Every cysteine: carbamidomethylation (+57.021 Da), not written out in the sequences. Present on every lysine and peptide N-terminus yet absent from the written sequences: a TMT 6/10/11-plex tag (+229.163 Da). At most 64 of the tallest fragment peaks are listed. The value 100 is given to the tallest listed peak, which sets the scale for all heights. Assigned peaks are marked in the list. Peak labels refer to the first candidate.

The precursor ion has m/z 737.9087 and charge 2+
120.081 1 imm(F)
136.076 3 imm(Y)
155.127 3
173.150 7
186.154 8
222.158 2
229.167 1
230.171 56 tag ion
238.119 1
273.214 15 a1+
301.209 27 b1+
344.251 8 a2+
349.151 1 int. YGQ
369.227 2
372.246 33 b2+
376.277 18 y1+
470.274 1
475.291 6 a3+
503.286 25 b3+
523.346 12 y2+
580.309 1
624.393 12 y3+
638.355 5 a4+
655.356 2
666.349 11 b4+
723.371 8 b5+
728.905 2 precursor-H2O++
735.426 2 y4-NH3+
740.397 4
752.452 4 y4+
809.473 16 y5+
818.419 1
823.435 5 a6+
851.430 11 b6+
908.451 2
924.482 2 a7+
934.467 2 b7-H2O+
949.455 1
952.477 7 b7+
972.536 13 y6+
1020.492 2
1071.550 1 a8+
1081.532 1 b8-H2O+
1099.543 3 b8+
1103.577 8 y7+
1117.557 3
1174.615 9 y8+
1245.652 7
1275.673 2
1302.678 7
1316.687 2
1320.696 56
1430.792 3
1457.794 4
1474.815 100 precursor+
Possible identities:
* AAMYGQTFK [very high]
Mods: only the fixed ones
Chemical formula: C62[13C]8H109N13[15N]2O17S
Matched intensity: 78%
Bond coverage: 8 of 8
Order taken from the database: none

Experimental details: Derived from Cupriavidus necator H16. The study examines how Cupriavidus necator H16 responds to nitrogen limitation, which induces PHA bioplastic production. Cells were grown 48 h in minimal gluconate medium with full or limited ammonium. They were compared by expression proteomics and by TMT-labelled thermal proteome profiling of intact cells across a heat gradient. The sample: strain: H16; material: cells. Protein cleavage by trypsin. Which instrument? Q Exactive. Where isotope peaks gave a fragment's charge, it was converted to its singly charged m/z.